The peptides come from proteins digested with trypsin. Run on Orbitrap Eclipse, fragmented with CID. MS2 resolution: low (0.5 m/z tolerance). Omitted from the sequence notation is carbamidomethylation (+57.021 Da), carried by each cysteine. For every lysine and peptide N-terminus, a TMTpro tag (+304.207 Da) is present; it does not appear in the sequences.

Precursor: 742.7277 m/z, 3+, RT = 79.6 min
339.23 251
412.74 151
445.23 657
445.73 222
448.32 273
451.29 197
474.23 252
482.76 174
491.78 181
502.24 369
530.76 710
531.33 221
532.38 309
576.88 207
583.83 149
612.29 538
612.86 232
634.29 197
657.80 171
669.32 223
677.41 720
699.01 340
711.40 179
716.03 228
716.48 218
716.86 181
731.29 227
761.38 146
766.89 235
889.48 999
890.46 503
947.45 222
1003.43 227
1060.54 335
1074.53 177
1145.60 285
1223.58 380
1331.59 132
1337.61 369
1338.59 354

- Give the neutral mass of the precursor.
  The m/z less the proton mass (1.00728), all multiplied by 3, is 2225.161 Da.

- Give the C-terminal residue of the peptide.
  Lysine [K].

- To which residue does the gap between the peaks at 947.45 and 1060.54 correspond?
  Here the gap is 113.09, a match for leucine or isoleucine (L/I) with its residue mass of 113.08.

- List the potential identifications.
  GWNVEGLYNPDPEK 99%

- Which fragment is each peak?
  y3 2+ = 339.23 | y5 2+ = 445.23 | y1 = 451.29 | b6 2+ = 474.23 | y6 2+ = 502.24 | b7 2+ = 530.76 | y7 2+ = 583.83 | b8 2+ = 612.29 | a3 = 634.29 | b9 2+ or y9 2+ = 669.32 | y3 = 677.41 | b4 = 761.38 | y5 = 889.48 | b6 = 947.45 | y6 = 1003.43 | b7 = 1060.54 | b8 = 1223.58 | b9 = 1337.61 | b9 isotope = 1338.59

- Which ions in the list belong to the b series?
  b4, b6, b7, b8 and b9.

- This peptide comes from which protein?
  Malonyl CoA-acyl carrier protein transacylase (KY5_7338, A0A291QLG2), residues 1808 to 1821.

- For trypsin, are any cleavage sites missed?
  The peptide contains none.

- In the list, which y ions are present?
  y1, y3, y5, y6 and y7.